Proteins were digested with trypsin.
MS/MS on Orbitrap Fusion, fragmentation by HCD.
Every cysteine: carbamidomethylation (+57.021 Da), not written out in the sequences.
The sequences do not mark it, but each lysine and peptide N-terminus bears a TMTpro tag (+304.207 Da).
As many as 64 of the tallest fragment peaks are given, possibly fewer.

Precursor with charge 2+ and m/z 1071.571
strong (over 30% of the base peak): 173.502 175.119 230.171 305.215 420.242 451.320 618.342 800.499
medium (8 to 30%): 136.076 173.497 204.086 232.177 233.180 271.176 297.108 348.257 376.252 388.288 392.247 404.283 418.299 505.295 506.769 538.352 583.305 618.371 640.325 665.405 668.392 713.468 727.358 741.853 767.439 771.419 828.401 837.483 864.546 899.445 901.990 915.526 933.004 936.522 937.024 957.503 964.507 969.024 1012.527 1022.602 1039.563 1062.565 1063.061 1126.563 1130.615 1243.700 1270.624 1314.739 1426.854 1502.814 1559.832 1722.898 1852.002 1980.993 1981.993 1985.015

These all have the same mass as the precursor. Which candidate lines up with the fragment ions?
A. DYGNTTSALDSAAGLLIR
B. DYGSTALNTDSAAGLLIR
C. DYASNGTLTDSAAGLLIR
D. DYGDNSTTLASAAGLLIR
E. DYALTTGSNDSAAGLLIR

Answer: B

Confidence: firm, 99%
Peak identities: y1 +R (175.119); y7 (713.468); y8 +S (800.499); y9 +D (915.526); y11 +NT (1130.615); y12 +L (1243.700); y13 +A (1314.739); y15 +ST (1502.814); y16 +G (1559.832); y17 +Y (1722.898); b1 +D (420.242); b2 +Y (583.305); b3 +G (640.325); b4 +S (727.358); b5 +T (828.401); b6 +A (899.445); b7 +L (1012.527); b8 +N (1126.563); y2-NH3 (271.176); y16-H2O 2+ (771.419); a1 (392.247); parent-H2O 2+ (1062.565); parent-NH3 2+ (1063.061); immonium Y (136.076); whole tag (305.215)